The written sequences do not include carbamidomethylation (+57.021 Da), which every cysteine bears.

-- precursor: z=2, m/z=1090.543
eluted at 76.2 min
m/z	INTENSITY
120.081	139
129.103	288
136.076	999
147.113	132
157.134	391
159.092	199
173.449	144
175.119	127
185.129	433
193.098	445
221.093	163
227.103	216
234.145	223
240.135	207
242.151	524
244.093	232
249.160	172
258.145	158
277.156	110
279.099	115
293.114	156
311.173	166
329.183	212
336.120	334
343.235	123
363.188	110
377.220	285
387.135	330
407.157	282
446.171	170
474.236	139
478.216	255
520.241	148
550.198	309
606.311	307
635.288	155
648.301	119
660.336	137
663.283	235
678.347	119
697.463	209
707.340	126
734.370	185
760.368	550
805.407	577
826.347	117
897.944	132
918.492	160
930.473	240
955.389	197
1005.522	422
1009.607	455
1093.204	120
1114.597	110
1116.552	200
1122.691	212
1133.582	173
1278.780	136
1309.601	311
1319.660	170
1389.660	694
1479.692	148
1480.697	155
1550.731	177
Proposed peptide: ISGIASYVPEDILDNDMLSK
Chance of being right: 0.90
Mods: none; Formula: C95H154N22O34S; Calculated monoisotopic mass: 2179.0719 Da; Intensity explained: 18%; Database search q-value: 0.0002
Peak identities:
147.113: y1
234.145: y2
707.340: y6
1389.660: y12
258.145: b3
129.103: y1-H2O
240.135: b3-H2O
136.076: immonium Y

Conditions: Experimental condition: organism: mouse cecal microbiota; treatment: 100% U-13C glucose labelling; medium: deoxygenated M9 medium with 0.3 g/L sodium thioglycolate; setting: anaerobic incubation. Enzyme used for proteolysis: trypsin. The spectra come from Orbitrap Fusion Lumos, and fragmentation was by HCD.